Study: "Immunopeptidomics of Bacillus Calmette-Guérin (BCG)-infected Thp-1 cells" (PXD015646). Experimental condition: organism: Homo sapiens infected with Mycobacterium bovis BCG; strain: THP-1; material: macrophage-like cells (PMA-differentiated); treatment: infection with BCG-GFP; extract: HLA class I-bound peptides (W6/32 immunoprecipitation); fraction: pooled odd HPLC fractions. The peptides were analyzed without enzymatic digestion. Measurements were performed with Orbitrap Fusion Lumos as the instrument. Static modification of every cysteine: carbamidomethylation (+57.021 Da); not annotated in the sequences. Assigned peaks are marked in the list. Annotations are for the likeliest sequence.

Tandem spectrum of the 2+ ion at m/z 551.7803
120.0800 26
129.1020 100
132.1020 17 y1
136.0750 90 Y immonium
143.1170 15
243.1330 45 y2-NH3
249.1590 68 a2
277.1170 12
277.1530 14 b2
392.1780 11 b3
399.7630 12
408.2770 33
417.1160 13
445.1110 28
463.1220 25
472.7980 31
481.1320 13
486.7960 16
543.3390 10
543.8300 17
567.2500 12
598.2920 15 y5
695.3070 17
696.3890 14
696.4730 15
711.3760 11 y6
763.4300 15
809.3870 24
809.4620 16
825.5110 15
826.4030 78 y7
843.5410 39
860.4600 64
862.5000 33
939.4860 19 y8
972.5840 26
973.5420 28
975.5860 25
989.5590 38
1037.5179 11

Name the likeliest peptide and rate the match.
YLDLSHNQL
Conf.: 0.99

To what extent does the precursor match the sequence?
By calculation the m/z is 551.7800, which means an error of +0.5 ppm.

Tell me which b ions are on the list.
b2 and b3.

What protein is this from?
Podocan-like protein 1 (PODNL1, Q6PEZ8, Homo sapiens), residues 270 to 278 (shared; other genes: 1).

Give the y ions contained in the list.
y1, y5, y6, y7 and y8.